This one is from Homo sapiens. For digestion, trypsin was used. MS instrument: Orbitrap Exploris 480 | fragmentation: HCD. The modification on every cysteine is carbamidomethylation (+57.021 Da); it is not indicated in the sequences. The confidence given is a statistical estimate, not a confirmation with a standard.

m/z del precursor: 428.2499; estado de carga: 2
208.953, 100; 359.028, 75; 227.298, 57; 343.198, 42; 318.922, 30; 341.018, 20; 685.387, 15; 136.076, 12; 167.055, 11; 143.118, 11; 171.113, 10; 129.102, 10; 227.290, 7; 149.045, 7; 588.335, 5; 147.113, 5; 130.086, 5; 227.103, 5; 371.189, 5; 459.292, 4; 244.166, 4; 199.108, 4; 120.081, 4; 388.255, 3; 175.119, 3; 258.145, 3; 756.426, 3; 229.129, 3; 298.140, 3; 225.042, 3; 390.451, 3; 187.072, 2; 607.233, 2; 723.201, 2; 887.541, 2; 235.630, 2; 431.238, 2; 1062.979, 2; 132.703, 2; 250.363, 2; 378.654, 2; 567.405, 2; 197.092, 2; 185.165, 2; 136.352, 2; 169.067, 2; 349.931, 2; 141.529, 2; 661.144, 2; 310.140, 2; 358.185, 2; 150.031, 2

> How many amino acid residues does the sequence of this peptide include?
It contains 8 residues.

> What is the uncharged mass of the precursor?
From (m/z − 1.00728) × 2 we get 854.485 Da.

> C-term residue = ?
K, lysine.

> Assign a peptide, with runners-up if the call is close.
VAPEALQK
Certainty: 99%

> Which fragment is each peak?
129.102 → y1-H2O
130.086 → y1-NH3
143.118 → a2
147.113 → y1
171.113 → b2
258.145 → y2-NH3
298.140 → int APE
343.198 → y6++
388.255 → y3
459.292 → y4
588.335 → y5
685.387 → y6
756.426 → y7

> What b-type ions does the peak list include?
b2.

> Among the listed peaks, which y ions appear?
y1, y3, y4, y5, y6 and y7.